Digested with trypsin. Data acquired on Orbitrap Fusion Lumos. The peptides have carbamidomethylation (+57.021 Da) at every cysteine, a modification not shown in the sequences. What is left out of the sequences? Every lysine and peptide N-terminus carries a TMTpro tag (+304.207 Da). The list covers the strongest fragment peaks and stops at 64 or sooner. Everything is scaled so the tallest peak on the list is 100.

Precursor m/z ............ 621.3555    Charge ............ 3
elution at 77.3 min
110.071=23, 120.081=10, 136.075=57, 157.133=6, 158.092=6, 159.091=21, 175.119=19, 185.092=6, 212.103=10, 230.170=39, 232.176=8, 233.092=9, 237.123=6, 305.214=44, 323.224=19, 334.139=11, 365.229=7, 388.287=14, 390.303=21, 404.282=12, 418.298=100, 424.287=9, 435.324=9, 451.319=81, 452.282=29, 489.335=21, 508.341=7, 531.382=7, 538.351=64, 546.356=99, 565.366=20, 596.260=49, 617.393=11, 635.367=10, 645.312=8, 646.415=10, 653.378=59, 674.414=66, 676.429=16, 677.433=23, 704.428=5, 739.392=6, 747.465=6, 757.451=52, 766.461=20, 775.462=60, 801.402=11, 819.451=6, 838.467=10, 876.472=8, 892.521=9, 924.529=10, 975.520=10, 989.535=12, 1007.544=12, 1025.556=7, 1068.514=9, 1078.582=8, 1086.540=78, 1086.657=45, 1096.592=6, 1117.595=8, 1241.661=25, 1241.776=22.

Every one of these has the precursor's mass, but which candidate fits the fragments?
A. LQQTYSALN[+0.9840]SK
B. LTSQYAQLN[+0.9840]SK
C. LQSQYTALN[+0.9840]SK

It is A, LQQTYSALN[+0.9840]SK. The number of matched b and y ions is 11 for A, 6 for B and 9 for C.

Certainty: confident
Annotation: y_1+ at 451.32; y_2+ at 538.35; y_3+ at 653.38; y_4+ at 766.46; y_6+ at 924.53; b_1+ at 418.30; b_2+ at 546.36; b_3+ at 674.41; b_4+ at 775.46; b_6+ at 1025.56; b_7+ at 1096.59; y_3-H2O+ at 635.37; b_4-H2O+ at 757.45; b_6-H2O+ at 1007.54; b_7-H2O+ at 1078.58; a_1+ at 390.30; a_3+ at 646.42; a_4+ at 747.47; Y immonium at 136.08; intact tag at 305.21